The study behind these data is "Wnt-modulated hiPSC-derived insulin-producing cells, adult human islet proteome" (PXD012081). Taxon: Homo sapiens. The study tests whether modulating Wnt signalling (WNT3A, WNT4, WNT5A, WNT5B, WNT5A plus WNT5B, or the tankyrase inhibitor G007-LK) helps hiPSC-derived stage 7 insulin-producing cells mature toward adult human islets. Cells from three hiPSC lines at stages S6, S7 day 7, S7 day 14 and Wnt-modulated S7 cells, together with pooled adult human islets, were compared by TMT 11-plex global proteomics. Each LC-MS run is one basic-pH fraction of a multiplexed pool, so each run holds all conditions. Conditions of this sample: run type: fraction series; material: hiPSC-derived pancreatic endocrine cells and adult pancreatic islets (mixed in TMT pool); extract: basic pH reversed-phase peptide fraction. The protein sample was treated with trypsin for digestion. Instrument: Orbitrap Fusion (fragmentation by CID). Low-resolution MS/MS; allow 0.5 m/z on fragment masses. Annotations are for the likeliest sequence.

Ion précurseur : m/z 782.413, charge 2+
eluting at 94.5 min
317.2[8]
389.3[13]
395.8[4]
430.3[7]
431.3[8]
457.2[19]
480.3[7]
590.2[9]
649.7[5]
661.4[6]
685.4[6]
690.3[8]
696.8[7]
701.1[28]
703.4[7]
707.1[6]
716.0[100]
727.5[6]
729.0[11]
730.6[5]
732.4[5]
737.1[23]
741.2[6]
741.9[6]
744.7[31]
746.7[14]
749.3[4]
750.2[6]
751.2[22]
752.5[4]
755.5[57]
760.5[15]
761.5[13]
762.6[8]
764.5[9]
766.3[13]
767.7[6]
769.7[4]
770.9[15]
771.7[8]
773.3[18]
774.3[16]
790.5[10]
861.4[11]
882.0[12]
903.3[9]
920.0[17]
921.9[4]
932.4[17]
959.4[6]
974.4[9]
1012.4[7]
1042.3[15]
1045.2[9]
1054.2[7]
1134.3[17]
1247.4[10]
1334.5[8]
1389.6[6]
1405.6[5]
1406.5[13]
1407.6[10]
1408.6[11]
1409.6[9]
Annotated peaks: 703.4 is y6; 903.3 is y8 +EA; 974.4 is y9 +A; 1134.3 is y10 +C[Carbamidomethyl]; 1247.4 is y11 +I; 317.2 is b1 +[TMT6plex]-S; 430.3 is b2 +I; 590.2 is b3 +C[Carbamidomethyl]; 661.4 is b4 +A; 790.5 is b5 +E; 861.4 is b6 +A; 932.4 is b7 +A; 1389.6 is b11; 685.4 is y6-H2O; 773.3 is precursor-H2O++
Putative IDs:
1) [TMT6plex]-SIC[Carbamidomethyl]AEAALC[Carbamidomethyl]ALR | 0.99
Modifications: a TMT 6/10/11-plex tag on the N-terminus, carbamidomethylation on C3 and carbamidomethylation on C9; Calculated monoisotopic mass: 1562.8112 Da; Organism: Homo sapiens; Precursor neutral mass: 1562.811 Da; Order taken from the database: L8-L11